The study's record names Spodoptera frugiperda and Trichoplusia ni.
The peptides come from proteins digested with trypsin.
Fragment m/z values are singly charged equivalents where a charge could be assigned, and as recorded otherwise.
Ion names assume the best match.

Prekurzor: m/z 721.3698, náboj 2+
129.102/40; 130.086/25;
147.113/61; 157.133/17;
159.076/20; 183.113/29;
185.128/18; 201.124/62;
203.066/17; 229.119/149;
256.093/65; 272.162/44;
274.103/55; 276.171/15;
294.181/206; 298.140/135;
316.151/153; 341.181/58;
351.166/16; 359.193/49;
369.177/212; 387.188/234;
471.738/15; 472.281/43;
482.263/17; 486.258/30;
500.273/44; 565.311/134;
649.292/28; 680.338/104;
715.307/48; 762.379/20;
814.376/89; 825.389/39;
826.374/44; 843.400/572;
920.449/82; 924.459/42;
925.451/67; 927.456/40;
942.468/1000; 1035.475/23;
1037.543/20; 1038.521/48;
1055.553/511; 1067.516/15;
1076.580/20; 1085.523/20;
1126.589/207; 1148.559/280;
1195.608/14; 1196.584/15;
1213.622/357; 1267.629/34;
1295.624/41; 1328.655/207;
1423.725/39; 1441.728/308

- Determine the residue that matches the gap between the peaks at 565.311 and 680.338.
  Gap 115.027: aspartate (D), residue mass 115.027.

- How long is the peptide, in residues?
  12 amino acid residues.

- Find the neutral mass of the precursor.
  1440.725 Da, found by subtracting 1.00728 from the m/z and multiplying the difference by 2.

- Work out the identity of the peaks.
  147.113  y_1
294.181  y_2
565.311  y_4
680.338  y_5
843.400  y_6
942.468  y_7
471.738  y_7^2
1055.553  y_8
1126.589  y_9
1213.622  y_10
1328.655  y_11
229.119  b_2
316.151  b_3
387.188  b_4
500.273  b_5
1148.559  b_10
1295.624  b_11
129.102  y_1-H2O
130.086  y_1-NH3
276.171  y_2-H2O
825.389  y_6-H2O
826.374  y_6-NH3
924.459  y_7-H2O
925.451  y_7-NH3
1037.543  y_8-H2O
1038.521  y_8-NH3
1195.608  y_10-H2O
298.140  b_3-H2O
369.177  b_4-H2O
482.263  b_5-H2O
201.124  a_2
359.193  a_4
472.281  a_5
1267.629  a_11
1441.728  parent
157.133  int AI-CO
159.076  int SA
185.128  int AI
203.066  int DS
256.093  int DSA-H2O
272.162  int SAI
274.103  int DSA

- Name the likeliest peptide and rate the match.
  LDSAIVYDRDFK
Reliability: very high

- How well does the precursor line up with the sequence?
  By calculation the m/z is 721.3697, which means an error of +0.1 ppm.

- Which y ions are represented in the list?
  y1, y2, y4, y5, y6, y7, y8, y9, y10 and y11.

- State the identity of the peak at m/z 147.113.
  At m/z 147.113 the ion is y_1, which denotes the last residue (K), charge 1+.

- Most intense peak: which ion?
  Identity of m/z 942.468: y_7 - the last 7 residues (VYDRDFK), charge 1+.